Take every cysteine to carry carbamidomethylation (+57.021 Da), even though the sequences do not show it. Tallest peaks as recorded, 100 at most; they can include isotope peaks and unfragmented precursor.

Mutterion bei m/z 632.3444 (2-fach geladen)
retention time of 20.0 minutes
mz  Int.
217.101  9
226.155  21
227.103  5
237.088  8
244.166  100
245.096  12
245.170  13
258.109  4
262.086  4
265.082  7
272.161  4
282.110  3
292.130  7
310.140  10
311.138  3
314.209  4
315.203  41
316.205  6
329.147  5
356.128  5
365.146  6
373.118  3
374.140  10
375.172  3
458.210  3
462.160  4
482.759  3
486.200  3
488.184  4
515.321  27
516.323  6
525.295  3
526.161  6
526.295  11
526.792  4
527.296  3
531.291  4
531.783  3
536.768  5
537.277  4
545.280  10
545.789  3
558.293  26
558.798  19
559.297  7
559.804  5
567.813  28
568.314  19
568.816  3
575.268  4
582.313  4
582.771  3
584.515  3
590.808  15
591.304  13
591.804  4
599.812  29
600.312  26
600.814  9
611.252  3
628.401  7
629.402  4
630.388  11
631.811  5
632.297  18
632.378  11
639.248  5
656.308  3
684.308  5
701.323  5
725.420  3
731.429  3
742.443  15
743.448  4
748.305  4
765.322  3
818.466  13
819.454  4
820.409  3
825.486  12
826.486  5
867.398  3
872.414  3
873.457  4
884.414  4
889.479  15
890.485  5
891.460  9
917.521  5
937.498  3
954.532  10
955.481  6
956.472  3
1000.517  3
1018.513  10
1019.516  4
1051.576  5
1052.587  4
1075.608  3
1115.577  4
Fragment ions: 630.388: y5; 731.429: y6 +T; 818.466: y7 +S; 917.521: y8 +V; 1075.608: y10 +SA; 1018.513: b10; 515.321: y4-H2O; 258.109: b3-H2O; 329.147: b4-H2O; 1000.517: b10-H2O; 516.323: y4-H2O isotope; 1019.516: b10 isotope
First choice: TSSAVSTPSK[Lactyl]VK (confidence 0.25); else TSSAVSTPSKVK[Lactyl] (confidence 0.10)
Too few site-determining ions to place the modification firmly.
Neutral mass: 1262.674 Da

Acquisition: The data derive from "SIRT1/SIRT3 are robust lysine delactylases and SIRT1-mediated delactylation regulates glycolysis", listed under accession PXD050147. The specimen is from Homo sapiens. Experimental condition: strain: HepG2; material: cells; health: hepatoblastoma; genotype: SIRT1 knockout; extract: lysine lactylation peptide enrichment (pan anti-Kla). enzyme=trypsin. Fragmentation by HCD; spectra measured on Q Exactive HF.